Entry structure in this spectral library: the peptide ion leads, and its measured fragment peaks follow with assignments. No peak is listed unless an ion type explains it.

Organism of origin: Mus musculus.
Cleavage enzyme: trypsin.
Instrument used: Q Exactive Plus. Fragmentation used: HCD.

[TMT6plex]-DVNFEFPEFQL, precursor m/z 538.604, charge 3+
120.081 ... 100 = immonium F
558.307 ... 34 = b3
230.169 ... 31 = cleaved tag
227.102 ... 31 = int. PE
834.416 ... 19 = b5
345.196 ... 15 = b1
444.264 ... 15 = b2
705.374 ... 13 = b4
199.107 ... 13 = int. PE-CO
374.170 ... 11 = int. EFP
132.102 ... 10 = y1
677.380 ... 9 = a4
102.055 ... 9 = immonium E
243.133 ... 7 = y2-NH3
276.133 ... 6 = int. FQ
981.484 ... 6 = b6
242.149 ... 5 = y2-H2O
530.312 ... 5 = a3
416.269 ... 4 = a2
806.421 ... 4 = a5
277.117 ... 3 = int. FE
245.128 ... 3 = int. FP
817.390 ... 3 = b5-NH3
259.107 ... 3 = int. FE-H2O
502.226 ... 3 = int. PEFQ
217.133 ... 3 = int. FP-CO
101.071 ... 2 = immonium Q
356.159 ... 2 = int. EFP-H2O
953.485 ... 2 = a6
390.200 ... 2 = y3-NH3
633.325 ... 2 = y5
521.238 ... 2 = int. FEFP
249.123 ... 2 = int. FE-CO
260.160 ... 1 = y2
Est. probability: 99%

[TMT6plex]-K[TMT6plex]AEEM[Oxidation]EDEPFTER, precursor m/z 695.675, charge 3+
674.342 ... 100 = prec-CH4SO 3+
175.118 ... 36 = y1
649.327 ... 26 = y5
230.169 ... 18 = cleaved tag
394.255 ... 17 = b3 2+
458.776 ... 17 = b4 2+
778.368 ... 16 = y6
654.328 ... 9 = b7 2+
718.848 ... 7 = b8 2+
158.092 ... 6 = y1-NH3
294.216 ... 6 = b1 2+
329.735 ... 4 = b2 2+
893.393 ... 4 = y7
102.055 ... 4 = immonium E
689.674 ... 4 = prec-H2O 3+
1105.476 ... 4 = y9-CH4SO
Est. probability: 99%

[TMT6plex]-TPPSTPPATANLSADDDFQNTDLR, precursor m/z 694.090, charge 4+
288.202 ... 100 = y2
120.081 ... 82 = immonium F
331.217 ... 63 = b1
713.401 ... 53 = b5
175.119 ... 39 = y1
230.170 ... 34 = cleaved tag
618.319 ... 30 = y5
594.341 ... 26 = b4-H2O
746.377 ... 21 = y6
612.354 ... 20 = b4
552.276 ... 19 = int. PPATAN
685.407 ... 18 = a5
893.445 ... 17 = y7
383.192 ... 14 = int. PPST
266.149 ... 14 = int. PPA
729.351 ... 10 = y6-NH3
169.097 ... 9 = int. PA
159.076 ... 9 = int. SA
504.276 ... 9 = y4
231.061 ... 9 = int. DD
252.133 ... 9 = int. PAT-H2O
367.197 ... 9 = int. TPPA
346.087 ... 8 = int. DDD
438.234 ... 8 = int. PPATA
195.113 ... 8 = int. PP
101.071 ... 8 = immonium Q
187.071 ... 8 = int. AD
403.231 ... 8 = y3
365.181 ... 8 = y6-NH3 2+
303.222 ... 7 = a1
270.144 ... 7 = int. PAT
158.092 ... 7 = y1-NH3
282.145 ... 7 = int. PPS
601.293 ... 7 = y5-NH3
271.176 ... 7 = y2-NH3
228.134 ... 7 = int. NL
200.139 ... 7 = int. NL-CO
1123.494 ... 7 = y9
173.092 ... 6 = int. AT
1008.473 ... 6 = y8
216.098 ... 6 = int. NT
Est. probability: 99%

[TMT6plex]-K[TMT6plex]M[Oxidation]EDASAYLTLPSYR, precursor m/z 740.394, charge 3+
719.062 ... 100 = prec-CH4SO 3+
230.169 ... 77 = cleaved tag
136.075 ... 47 = immonium Y
175.118 ... 45 = y1
522.265 ... 32 = y4
736.395 ... 26 = y6
505.239 ... 22 = y4-NH3
489.768 ... 20 = b4 2+
1241.650 ... 19 = y11
849.478 ... 16 = y7
604.321 ... 14 = b7 2+
1012.540 ... 12 = y8
685.853 ... 12 = b8 2+
635.350 ... 11 = y5
158.092 ... 9 = y1-NH3
560.294 ... 8 = b6-NH3 2+
783.914 ... 8 = b10-H2O 2+
568.802 ... 7 = b6 2+
1083.587 ... 7 = y9
525.288 ... 7 = b5 2+
742.388 ... 6 = b9 2+
321.155 ... 6 = y2-NH3
Est. probability: 99%

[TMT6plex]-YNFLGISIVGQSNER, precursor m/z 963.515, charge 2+
230.169 ... 100 = cleaved tag
175.118 ... 38 = y1
507.275 ... 34 = b2
654.342 ... 31 = b3
393.232 ... 29 = b1
626.347 ... 28 = a3
1159.602 ... 27 = y11
824.447 ... 26 = b5
767.426 ... 21 = b4
365.237 ... 18 = a1
989.495 ... 16 = y9
1024.562 ... 12 = b7
955.003 ... 12 = prec-NH3 2+
937.530 ... 12 = b6
1272.685 ... 12 = y12
690.314 ... 11 = y6
1533.798 ... 10 = y14
120.081 ... 9 = immonium F
1419.754 ... 8 = y13
479.280 ... 8 = a2
789.382 ... 8 = y7
158.092 ... 8 = y1-NH3
1006.552 ... 7 = b7-H2O
136.075 ... 7 = immonium Y
909.537 ... 7 = a6
954.508 ... 7 = prec-H2O 2+
505.236 ... 6 = y4
739.433 ... 6 = a4
401.176 ... 6 = y3-NH3
1236.715 ... 6 = b9
1137.647 ... 5 = b8
1119.639 ... 5 = b8-H2O
304.160 ... 4 = y2
902.464 ... 4 = y8
287.134 ... 4 = y2-NH3
1102.581 ... 4 = y10
186.087 ... 4 = int. GQ
101.071 ... 3 = immonium Q
488.207 ... 3 = y4-NH3
112.087 ... 3 = immonium R-NH3
673.286 ... 3 = y6-NH3
201.122 ... 3 = int. IS
Est. probability: 99%